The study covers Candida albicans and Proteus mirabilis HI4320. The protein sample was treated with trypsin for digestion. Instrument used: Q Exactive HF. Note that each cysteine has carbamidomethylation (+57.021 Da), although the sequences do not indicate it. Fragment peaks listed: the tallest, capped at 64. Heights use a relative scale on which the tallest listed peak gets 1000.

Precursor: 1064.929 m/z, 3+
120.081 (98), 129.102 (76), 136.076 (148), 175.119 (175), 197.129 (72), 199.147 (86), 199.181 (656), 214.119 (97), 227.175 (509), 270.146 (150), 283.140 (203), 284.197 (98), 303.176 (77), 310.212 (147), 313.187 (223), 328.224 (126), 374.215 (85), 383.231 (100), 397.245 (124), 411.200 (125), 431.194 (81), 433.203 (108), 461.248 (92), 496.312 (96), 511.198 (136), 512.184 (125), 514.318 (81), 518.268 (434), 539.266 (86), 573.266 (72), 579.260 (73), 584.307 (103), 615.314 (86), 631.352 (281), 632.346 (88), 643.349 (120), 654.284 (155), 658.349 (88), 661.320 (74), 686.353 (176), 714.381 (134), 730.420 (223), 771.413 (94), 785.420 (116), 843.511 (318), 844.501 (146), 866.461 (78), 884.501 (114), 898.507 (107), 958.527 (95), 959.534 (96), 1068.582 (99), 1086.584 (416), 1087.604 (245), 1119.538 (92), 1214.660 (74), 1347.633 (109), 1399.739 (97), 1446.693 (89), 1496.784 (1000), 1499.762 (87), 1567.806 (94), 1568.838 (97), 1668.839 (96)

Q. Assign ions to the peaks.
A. y1 at 175.12; a2 at 199.18; b2 at 227.18; internal TAP at 270.15; internal PGQ at 283.14; internal ALV at 284.20; y2 at 303.18; b3-H2O at 310.21; b3 at 328.22; y3 at 374.22; internal LTAP at 383.23; b4-H2O at 397.25; internal PGQQ at 411.20; internal ADLM at 431.19; y4 at 461.25; b5-H2O at 496.31; b5 at 514.32; y5 at 518.27; y6 at 631.35; y7 at 730.42; b8 at 771.41; y8 at 843.51; b9 at 884.50; y9 at 958.53; y9 13C at 959.53; b11-H2O at 1068.58; b11 at 1086.58; y12 at 1214.66; y14 at 1399.74; y15 at 1496.78; y16 at 1567.81; y17 at 1668.84

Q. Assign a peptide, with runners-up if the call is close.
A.
1. IITSVAADLMALVLLTAPGQQGADIVLGSAQR (prob. 99%)

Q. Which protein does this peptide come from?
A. Glycine dehydrogenase (decarboxylating) (gcvP, B4F0N7, Proteus mirabilis), residues 241 to 272.

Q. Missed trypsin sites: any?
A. Count: 0.